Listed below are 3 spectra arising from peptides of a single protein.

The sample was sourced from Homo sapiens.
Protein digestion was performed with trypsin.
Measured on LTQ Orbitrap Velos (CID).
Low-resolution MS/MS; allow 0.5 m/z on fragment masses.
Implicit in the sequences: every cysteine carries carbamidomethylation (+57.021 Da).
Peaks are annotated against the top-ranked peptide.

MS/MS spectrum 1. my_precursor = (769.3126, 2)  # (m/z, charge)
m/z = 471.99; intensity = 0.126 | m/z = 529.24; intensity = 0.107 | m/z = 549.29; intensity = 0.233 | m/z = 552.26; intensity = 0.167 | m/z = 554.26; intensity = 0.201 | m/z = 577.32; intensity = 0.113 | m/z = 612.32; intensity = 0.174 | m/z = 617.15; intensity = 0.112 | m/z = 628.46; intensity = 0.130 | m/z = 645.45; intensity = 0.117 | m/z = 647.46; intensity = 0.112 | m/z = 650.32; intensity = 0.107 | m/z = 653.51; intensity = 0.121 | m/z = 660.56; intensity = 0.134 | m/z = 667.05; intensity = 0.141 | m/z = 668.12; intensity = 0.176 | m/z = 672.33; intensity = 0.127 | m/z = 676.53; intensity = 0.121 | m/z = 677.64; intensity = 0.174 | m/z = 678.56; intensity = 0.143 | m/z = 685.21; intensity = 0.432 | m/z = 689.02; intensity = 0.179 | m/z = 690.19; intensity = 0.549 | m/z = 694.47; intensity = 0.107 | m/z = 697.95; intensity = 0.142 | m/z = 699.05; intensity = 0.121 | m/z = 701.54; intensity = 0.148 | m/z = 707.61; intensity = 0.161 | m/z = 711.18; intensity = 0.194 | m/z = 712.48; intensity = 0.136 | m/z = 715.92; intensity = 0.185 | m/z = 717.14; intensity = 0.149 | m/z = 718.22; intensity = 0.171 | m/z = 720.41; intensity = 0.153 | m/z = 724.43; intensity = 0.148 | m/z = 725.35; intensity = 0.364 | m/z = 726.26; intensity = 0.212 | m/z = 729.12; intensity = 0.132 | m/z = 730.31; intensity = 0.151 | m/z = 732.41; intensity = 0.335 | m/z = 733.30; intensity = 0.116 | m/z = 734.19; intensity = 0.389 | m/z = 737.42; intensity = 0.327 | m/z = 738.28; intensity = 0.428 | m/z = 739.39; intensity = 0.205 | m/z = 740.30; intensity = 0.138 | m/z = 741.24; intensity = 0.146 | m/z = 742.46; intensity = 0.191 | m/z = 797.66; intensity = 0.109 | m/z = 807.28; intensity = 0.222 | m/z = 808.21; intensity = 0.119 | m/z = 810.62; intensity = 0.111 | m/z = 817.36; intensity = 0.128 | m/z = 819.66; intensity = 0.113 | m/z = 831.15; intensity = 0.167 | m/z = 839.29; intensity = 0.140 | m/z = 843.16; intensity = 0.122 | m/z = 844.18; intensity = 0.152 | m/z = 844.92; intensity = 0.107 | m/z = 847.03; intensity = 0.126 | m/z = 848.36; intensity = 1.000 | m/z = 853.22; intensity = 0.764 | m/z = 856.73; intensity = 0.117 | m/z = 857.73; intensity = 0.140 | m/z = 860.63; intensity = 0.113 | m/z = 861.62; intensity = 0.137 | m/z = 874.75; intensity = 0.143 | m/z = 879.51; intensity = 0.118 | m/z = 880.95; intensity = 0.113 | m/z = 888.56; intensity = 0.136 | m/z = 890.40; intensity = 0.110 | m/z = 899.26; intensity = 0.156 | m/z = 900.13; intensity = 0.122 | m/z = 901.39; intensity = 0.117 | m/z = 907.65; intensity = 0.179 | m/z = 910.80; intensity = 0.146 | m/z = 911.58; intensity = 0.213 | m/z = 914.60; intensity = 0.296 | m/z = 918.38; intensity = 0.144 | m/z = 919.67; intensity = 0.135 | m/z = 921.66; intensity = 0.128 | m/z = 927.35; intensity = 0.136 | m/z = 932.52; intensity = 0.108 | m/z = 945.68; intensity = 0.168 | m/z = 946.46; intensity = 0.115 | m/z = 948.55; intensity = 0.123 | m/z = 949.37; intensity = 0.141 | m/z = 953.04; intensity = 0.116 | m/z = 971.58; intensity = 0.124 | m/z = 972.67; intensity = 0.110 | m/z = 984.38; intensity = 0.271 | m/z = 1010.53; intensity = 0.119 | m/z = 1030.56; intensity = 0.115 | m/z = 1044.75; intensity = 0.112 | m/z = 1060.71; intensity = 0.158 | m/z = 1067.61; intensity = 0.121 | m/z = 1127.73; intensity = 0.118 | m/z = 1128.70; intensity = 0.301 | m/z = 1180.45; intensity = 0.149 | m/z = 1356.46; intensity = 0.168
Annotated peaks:
554.26	b5+
685.21	b6+
690.19	y5+
848.36	b7+
853.22	y6+
949.37	b8+
984.38	y7+
1180.45	y9+
1356.46	b11+
Call: NNEPVMYTYDEY (prob. 0.99)

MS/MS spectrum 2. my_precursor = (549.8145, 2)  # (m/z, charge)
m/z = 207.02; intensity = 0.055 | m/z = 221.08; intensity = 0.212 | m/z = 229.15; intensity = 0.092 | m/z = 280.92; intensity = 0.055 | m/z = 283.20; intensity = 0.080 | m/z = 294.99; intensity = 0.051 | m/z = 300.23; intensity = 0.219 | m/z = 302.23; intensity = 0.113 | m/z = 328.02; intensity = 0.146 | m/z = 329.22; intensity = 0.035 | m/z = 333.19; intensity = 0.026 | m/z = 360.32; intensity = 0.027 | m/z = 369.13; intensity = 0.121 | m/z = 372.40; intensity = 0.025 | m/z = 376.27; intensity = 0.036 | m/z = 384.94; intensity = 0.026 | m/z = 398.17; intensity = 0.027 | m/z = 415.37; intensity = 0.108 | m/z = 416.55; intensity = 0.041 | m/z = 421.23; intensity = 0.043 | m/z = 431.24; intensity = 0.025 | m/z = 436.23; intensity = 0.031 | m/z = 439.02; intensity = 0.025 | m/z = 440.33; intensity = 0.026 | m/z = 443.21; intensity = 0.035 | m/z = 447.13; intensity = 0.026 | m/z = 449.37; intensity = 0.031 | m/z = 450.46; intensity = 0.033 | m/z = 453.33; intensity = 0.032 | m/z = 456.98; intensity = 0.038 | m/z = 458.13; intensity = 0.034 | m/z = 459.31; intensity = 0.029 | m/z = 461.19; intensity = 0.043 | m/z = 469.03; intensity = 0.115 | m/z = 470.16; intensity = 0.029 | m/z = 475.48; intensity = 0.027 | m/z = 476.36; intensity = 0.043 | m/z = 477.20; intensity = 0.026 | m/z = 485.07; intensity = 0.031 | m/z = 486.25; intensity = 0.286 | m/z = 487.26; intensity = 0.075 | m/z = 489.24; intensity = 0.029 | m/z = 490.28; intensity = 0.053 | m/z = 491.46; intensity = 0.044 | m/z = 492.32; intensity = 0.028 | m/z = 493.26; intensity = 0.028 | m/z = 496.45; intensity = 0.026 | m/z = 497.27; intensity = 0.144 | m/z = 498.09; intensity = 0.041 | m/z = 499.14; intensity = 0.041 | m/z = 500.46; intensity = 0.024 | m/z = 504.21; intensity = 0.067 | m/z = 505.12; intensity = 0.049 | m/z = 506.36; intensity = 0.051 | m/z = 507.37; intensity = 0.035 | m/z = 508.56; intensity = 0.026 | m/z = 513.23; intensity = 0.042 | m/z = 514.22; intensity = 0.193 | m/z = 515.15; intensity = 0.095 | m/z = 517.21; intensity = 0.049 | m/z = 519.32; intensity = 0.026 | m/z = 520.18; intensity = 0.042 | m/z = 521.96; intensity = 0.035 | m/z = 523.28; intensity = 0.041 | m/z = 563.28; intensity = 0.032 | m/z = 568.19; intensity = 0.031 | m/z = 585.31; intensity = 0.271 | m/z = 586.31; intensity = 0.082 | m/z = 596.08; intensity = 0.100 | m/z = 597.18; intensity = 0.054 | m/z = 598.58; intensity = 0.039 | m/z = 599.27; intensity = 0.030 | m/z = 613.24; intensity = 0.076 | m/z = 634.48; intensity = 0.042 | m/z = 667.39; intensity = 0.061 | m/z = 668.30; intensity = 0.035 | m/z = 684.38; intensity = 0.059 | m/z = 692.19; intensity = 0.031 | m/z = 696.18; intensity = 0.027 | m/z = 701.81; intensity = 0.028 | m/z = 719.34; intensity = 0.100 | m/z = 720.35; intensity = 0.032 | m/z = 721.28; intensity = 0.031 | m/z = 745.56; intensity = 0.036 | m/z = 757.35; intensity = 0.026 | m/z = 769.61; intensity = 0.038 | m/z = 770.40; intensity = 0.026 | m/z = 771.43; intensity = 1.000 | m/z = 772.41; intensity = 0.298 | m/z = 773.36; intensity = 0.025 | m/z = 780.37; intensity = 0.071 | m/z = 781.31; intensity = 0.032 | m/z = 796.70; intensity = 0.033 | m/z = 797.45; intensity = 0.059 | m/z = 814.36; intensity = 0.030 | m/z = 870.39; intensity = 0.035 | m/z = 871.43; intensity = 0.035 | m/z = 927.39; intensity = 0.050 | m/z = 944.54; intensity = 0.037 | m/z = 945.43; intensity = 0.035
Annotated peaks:
229.15	b3+
300.23	a4+
302.23	y2+
328.02	b4+
415.37	y3+
416.55	y3+ isotope
486.25	y4+
487.26	y4+ isotope
497.27	b5-NH3+
498.09	b5-NH3+ isotope
514.22	b5+
585.31	y5+
586.31	y5+ isotope
613.24	b6+
684.38	b7+
771.43	y6+
772.41	y6+ isotope
780.37	b8-NH3+
781.31	b8-NH3+ isotope
797.45	b8+
944.54	b9+
Call: GGNVWVALFK(+8.01) (prob. 0.99)

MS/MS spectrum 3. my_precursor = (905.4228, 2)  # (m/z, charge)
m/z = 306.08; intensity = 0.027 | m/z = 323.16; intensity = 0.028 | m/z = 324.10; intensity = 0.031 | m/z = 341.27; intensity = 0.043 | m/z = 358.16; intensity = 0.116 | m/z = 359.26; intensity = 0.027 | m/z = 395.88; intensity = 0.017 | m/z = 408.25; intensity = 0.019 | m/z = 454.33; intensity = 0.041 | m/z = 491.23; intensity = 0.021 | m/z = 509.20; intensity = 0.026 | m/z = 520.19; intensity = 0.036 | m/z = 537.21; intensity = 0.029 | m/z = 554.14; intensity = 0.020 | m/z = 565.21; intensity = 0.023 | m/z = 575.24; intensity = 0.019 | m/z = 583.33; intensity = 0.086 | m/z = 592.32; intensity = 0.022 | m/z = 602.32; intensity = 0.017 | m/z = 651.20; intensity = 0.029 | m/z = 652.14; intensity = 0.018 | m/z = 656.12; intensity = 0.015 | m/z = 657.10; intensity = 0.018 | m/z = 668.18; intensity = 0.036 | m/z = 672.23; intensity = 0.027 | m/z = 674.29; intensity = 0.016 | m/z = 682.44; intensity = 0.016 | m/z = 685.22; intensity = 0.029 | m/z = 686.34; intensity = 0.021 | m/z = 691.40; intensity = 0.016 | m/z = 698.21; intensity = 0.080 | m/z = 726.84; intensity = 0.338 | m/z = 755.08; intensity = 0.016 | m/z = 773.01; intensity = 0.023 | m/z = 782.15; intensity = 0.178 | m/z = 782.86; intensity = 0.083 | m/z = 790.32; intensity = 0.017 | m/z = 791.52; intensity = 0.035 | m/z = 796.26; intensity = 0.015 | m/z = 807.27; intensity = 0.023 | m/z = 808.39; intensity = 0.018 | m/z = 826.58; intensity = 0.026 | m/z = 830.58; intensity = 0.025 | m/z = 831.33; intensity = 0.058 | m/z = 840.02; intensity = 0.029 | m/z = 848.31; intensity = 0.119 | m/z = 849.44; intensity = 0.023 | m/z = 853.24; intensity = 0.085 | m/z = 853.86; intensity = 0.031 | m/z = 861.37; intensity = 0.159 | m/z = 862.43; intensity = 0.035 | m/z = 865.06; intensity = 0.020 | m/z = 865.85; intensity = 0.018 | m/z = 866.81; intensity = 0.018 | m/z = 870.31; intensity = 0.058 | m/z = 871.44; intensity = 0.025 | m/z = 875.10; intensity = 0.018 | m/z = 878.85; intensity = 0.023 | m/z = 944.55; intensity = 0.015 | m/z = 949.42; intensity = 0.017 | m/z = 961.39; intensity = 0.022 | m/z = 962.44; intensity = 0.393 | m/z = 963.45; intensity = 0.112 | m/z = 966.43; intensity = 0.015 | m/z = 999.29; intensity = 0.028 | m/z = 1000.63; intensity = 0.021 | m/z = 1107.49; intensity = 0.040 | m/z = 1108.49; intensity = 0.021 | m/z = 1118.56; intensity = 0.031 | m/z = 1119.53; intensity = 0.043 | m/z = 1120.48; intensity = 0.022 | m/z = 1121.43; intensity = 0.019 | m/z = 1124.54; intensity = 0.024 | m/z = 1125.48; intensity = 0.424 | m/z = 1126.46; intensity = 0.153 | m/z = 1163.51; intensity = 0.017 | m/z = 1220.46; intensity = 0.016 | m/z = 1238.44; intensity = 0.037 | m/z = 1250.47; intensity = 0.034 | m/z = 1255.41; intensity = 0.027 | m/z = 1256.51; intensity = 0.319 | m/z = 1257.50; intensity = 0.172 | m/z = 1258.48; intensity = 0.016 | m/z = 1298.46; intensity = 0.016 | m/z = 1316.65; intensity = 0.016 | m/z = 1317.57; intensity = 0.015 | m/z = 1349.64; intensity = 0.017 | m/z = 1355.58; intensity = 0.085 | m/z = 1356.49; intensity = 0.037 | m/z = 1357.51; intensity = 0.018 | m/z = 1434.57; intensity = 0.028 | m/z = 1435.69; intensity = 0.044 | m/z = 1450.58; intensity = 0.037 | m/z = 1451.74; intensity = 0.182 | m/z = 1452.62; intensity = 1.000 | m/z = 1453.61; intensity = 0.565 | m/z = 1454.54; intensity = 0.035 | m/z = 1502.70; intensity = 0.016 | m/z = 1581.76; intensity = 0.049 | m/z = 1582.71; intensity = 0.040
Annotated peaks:
358.16	b3+
359.26	b3+ isotope
454.33	y3+
537.21	b5-NH3+
554.14	b5+
565.21	y4-H2O+
583.33	y4+
668.18	b6-NH3+
685.22	b6+
698.21	y5+
726.84	y11++
782.86	y12-H2O++ or y12-NH3++
831.33	b7-NH3+
848.31	b7+
849.44	b7+ isotope
861.37	y6+
862.43	y6+ isotope
962.44	y7+
963.45	y7+ isotope
1107.49	y8-H2O+
1125.48	y8+
1126.46	y8+ isotope
1238.44	y9-H2O+
1256.51	y9+
1257.50	y9+ isotope
1355.58	y10+
1356.49	b11+
1357.51	b11+ isotope
1434.57	y11-H2O+
1435.69	y11-NH3+
1452.62	y11+
1453.61	y11+ isotope
1581.76	y12+
1582.71	y12+ isotope
Call: NNEPVMYTYDEYK(+8.01)K(+8.01) (prob. 0.99)

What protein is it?
Collagen alpha-1(VIII) chain (COL8A1, P27658).

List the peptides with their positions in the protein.
GGNVWVALFK (671-680), NNEPVMYTYDEY (681-692), NNEPVMYTYDEYKK (681-694).

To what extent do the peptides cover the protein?
3% coverage, from 24 of 744 residues.